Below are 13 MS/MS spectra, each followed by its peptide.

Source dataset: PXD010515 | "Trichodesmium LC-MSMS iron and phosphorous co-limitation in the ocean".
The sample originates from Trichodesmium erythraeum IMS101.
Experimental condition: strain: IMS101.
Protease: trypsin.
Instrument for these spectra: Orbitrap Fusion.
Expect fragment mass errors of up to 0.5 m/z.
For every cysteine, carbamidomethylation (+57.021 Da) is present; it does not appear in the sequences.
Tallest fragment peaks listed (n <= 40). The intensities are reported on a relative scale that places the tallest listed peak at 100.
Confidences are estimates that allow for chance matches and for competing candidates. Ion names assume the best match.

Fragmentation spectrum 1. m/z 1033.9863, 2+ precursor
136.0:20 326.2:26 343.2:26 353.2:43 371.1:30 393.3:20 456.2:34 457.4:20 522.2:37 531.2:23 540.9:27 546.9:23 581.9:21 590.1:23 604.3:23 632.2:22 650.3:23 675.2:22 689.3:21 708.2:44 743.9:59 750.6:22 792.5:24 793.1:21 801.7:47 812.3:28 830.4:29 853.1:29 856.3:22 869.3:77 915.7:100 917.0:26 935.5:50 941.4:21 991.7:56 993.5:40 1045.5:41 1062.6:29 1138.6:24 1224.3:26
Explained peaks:
- 393.3: y3 +VFK
- 522.2: y4 +E
- 650.3: y5 +Q
- 1062.6: y9
- 792.5: y13(2+)
- 941.4: y16(2+) +ALL
- 371.1: b4
- 353.2: b4-H2O
- 343.2: a4
- 456.2: a5
- 632.2: y11(2+) or y5-H2O
Shortlist:
  EGALLCCNSQGQVQEVFK: 90%
Elemental formula: C86H139N25O30S2
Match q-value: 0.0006
Protein's organism: Trichodesmium erythraeum

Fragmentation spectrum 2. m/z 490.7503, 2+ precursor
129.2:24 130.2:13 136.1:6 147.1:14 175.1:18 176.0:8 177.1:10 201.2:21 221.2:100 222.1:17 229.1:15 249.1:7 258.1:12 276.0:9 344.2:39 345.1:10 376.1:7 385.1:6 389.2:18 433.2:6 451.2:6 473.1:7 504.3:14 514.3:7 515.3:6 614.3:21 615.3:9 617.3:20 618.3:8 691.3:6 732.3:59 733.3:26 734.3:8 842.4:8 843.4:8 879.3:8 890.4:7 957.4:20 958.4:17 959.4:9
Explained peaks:
- 147.1: y1 +K
- 276.0: y2 +E
- 389.2: y3 +L
- 504.3: y4 +D
- 617.3: y5 +L
- 732.3: y6 +D
- 879.3: y7 +F
- 249.1: b2 +TF
- 258.1: y2-H2O
- 221.2: a2
- 618.3: y5 isotope
- 733.3: y6 isotope
Shortlist:
  TFDLDLEK: 99%
Elemental formula: C44H69N9O16
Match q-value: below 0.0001
Protein's organism: Trichodesmium erythraeum

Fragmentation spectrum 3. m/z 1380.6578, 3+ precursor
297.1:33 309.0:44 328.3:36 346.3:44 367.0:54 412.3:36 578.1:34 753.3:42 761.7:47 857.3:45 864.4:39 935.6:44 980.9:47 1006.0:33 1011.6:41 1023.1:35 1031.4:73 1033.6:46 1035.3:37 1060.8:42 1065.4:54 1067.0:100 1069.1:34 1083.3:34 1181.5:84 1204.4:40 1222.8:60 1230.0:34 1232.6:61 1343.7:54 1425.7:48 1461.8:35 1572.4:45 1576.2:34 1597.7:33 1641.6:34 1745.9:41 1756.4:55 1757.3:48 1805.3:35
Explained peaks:
- 1033.6: y11
- 1461.8: y15
- 1067.0: y21(2+)
- 1181.5: y23(2+) +LD
- 1425.7: y27(2+)
- 1576.2: y30(2+) +ETA
- 1232.6: b23(2+)
- 1597.7: b30(2+)
Shortlist:
  VGYPVGGPFDETALNFDLDGDRQNTNTNVSASDVTVAGAR: 90%
Elemental formula: C176H271N51O65
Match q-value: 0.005
Protein's organism: Trichodesmium erythraeum

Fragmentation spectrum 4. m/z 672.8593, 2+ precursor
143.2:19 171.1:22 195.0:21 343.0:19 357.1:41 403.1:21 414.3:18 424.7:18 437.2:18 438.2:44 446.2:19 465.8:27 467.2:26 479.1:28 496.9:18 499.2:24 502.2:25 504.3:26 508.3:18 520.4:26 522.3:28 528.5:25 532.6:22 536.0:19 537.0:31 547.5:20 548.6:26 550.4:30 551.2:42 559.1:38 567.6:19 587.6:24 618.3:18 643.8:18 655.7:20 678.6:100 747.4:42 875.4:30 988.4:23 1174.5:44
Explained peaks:
- 403.1: y3 +EVR
- 618.3: y5 +TN
- 747.4: y6 +E
- 875.4: y7 +K
- 438.2: y7(2+)
- 988.4: y8 +L
- 1174.5: y10 +AD
- 171.1: b2 +VA
- 357.1: b4 +AD
- 499.2: y4-H2O
- 143.2: a2
Shortlist:
  VAADLKETNEVR: 99%
Elemental formula: C56H97N17O21
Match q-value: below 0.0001
Protein's organism: Trichodesmium erythraeum

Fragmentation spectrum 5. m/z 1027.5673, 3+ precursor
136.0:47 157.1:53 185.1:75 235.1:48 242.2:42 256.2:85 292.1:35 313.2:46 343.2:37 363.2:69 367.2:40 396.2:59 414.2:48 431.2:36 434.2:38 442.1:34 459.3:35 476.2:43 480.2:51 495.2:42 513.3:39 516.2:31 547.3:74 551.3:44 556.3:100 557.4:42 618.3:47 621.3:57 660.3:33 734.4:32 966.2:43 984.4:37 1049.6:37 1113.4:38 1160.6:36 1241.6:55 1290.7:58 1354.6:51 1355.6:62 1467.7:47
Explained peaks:
- 459.3: y4
- 556.3: y5 +P
- 984.4: y9
- 1113.4: y10 +E
- 1241.6: y11 +Q
- 621.3: y11(2+)
- 1354.6: y12 +L
- 734.4: y13(2+) +L
- 966.2: y27(3+)
- 185.1: b2 +AI
- 256.2: b3 +A
- 547.3: b5 +YQ
- 660.3: b6 +L
- 1049.6: b20(2+)
- 242.2: y2-H2O
- 157.1: a2
- 1467.7: y13 or b28(2+)
- 136.0: imm(Y)
- 557.4: y5 isotope
Shortlist:
  AIAYQLALQTVLGTAVLLQESGM[Oxidation]HPAQLK: 90%
Elemental formula: C138H230N36O41S
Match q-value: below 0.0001
Protein's organism: Trichodesmium erythraeum

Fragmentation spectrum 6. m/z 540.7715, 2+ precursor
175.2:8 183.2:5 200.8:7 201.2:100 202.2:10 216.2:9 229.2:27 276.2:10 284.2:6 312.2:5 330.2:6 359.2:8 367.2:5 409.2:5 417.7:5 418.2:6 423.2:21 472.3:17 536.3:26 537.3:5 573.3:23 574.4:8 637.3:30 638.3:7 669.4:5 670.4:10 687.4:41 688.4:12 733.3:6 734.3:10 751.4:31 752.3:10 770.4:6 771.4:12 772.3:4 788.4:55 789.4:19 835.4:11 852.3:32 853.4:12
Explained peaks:
- 175.2: y1 +R
- 276.2: y2 +T
- 423.2: y3 +M[Oxidation]
- 536.3: y4 +L
- 637.3: y5 +T
- 751.4: y6 +N
- 852.3: y7 +T
- 229.2: b2 +DL
- 330.2: b3 +T
- 733.3: y6-H2O
- 734.3: y6-NH3
- 367.2: y6-H2O(2+)
- 835.4: y7-NH3
- 417.7: y7-H2O(2+)
- 312.2: b3-H2O
- 788.4: b7-NH3
- 201.2: a2
- 537.3: y4 isotope
- 638.3: y5 isotope
- 752.3: y6 isotope
- 789.4: b7-NH3 isotope
- 853.4: y7 isotope
Shortlist:
  DLTNTLM[Oxidation]TR: 99%
Elemental formula: C43H77N13O17S
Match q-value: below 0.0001

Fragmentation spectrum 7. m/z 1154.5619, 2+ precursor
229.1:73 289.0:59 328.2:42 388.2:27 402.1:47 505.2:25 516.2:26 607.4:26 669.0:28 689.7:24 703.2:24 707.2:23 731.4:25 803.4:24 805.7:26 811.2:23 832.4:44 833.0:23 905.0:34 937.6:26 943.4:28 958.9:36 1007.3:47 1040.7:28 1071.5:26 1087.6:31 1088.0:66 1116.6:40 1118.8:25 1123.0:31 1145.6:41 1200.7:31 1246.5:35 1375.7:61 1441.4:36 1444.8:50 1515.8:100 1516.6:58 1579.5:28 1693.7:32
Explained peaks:
- 1007.3: y9
- 1579.5: y14
- 1040.7: y18(2+)
- 229.1: b2 +DI
- 328.2: b3 +V
- 1145.6: p-H2O(2+)
Shortlist:
  DIVCQIADEEKSDLIIM[Oxidation]GSR: 90%
Elemental formula: C95H162N26O36S2
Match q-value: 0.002
Protein's organism: Trichodesmium erythraeum

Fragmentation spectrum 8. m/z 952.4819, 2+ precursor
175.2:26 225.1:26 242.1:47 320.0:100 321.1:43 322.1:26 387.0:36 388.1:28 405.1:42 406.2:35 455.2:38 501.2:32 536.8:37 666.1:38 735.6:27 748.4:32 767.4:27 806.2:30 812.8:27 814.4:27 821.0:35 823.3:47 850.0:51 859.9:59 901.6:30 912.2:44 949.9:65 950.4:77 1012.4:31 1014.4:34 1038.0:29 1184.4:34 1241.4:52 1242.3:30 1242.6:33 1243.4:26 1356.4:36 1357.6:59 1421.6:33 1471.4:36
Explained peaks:
- 175.2: y1 +R
- 950.4: y8
- 1421.6: y12
- 242.1: b2 +LQ
- 225.1: b2-NH3
- 455.2: a4
Shortlist:
  LQQLETQLSTAQEMQR: 90%
Elemental formula: C78H134N24O29S
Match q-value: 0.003
Protein's organism: Trichodesmium erythraeum

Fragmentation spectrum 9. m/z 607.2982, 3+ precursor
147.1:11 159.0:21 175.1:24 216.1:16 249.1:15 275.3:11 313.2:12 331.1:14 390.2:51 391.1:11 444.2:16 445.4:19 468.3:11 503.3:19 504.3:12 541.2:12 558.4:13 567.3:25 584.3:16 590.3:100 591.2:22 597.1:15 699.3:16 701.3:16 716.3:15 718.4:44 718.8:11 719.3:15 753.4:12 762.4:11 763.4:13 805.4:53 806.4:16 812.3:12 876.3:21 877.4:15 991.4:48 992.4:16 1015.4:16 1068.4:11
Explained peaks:
- 175.1: y1 +R
- 390.2: y3 +SQ
- 503.3: y4 +L
- 590.3: y5 +S
- 718.4: y6 +Q
- 805.4: y7 +S
- 876.3: y8 +A
- 991.4: y9 +D
- 159.0: b2 +SA
- 716.3: b7
- 1015.4: b10 +IDA
- 701.3: y6-NH3
- 584.3: b6-H2O
- 699.3: b7-NH3
- 391.1: y3 isotope
- 591.2: y5 isotope
- 806.4: y7 isotope
- 877.4: y8 isotope
- 992.4: y9 isotope
Shortlist:
  SALNDTNIDASQSLSQR: 99%
Elemental formula: C72H122N24O31
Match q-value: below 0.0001
Protein's organism: Trichodesmium erythraeum

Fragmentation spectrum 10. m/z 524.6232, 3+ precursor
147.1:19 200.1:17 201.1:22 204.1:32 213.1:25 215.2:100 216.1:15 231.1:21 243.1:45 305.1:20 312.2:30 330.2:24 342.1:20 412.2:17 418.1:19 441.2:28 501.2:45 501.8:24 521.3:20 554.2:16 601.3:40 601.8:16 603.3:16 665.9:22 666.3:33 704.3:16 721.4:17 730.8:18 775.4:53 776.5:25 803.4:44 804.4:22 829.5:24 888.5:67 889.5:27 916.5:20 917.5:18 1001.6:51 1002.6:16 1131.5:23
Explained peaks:
- 603.3: y4
- 803.4: y6 +AE
- 916.5: y7 +I
- 665.9: y11(2+)
- 243.1: b2 +IE
- 215.2: a2
- 804.4: y6 isotope
Shortlist:
  IEAQTLIAEWNKR: 90%
Elemental formula: C70H114N20O21
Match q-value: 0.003
Protein's organism: Trichodesmium erythraeum

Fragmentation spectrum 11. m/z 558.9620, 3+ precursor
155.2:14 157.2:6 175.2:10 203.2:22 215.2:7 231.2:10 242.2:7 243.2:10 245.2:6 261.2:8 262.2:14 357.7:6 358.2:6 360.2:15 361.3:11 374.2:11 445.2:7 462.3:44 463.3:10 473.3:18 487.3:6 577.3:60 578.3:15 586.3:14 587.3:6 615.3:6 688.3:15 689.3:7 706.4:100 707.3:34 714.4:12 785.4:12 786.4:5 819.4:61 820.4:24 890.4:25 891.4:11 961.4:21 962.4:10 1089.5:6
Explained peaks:
- 175.2: y1 +R
- 262.2: y2 +S
- 361.3: y3 +V
- 462.3: y4 +T
- 577.3: y5 +D
- 706.4: y6 +E
- 819.4: y7 +I
- 890.4: y8 +A
- 961.4: y9 +A
- 1089.5: y10 +Q
- 231.2: b2 +VM
- 360.2: b3 +E
- 473.3: b4 +L
- 586.3: b5 +L
- 714.4: b6 +Q
- 357.7: b6(2+)
- 785.4: b7 +A
- 157.2: y1-H2O
- 245.2: y2-NH3
- 688.3: y6-H2O
- 203.2: a2
- 463.3: y4 isotope
- 578.3: y5 isotope
- 587.3: b5 isotope
- 689.3: y6-H2O isotope
- 707.3: y6 isotope
- 786.4: b7 isotope
- 820.4: y7 isotope
- 891.4: y8 isotope
- 962.4: y9 isotope
Shortlist:
  VMELLQAAIEDTVSR: 99%
Elemental formula: C71H123N19O25S
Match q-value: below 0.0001
Protein's organism: Trichodesmium erythraeum

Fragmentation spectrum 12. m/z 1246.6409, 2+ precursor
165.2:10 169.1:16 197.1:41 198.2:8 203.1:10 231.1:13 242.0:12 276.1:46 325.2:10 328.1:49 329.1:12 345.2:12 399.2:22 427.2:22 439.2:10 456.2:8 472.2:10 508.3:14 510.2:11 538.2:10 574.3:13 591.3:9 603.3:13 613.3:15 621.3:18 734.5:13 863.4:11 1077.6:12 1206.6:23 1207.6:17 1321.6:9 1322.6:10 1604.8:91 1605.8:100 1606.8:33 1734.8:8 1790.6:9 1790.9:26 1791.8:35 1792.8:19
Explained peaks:
- 345.2: y3 +GLR
- 508.3: y4 +Y
- 621.3: y5 +L
- 734.5: y6 +I
- 863.4: y7 +E
- 1077.6: y9 +TI
- 1206.6: y10 +E
- 1321.6: y11 +D
- 1604.8: y14 +PSV
- 1790.9: y16 +GE
- 276.1: b2 +FQ
- 472.2: b4 +PV
- 603.3: b5 +M
- 328.1: y3-NH3
- 1207.6: y10 isotope
- 1605.8: y14 isotope
- 1791.8: y16 isotope
Shortlist:
  FQPVMVGEPSVDETIEILYGLR: 99%
Elemental formula: C113H178N26O35S
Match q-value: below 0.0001
Protein's organism: Trichodesmium erythraeum

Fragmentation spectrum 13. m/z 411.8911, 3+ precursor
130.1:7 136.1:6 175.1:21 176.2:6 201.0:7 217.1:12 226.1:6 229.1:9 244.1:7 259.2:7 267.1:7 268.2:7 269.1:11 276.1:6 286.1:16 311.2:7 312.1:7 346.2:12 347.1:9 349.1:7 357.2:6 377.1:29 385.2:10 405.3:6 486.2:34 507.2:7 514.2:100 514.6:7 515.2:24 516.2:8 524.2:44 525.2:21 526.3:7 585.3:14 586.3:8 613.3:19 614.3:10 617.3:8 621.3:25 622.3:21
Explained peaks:
- 175.1: y1 +R
- 276.1: y2 +T
- 377.1: y3 +T
- 524.2: y4 +F
- 621.3: y5 +P
- 311.2: y5(2+)
- 286.1: b2 +ER
- 385.2: b3 +V
- 514.2: b4 +E
- 613.3: b5 +V
- 259.2: y2-NH3
- 507.2: y4-NH3
- 269.1: b2-NH3
- 357.2: a3
- 486.2: a4
- 614.3: b5 isotope
Shortlist:
  ERVEVPFTTR: 99%
Elemental formula: C54H88N16O17
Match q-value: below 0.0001
Protein's organism: Trichodesmium erythraeum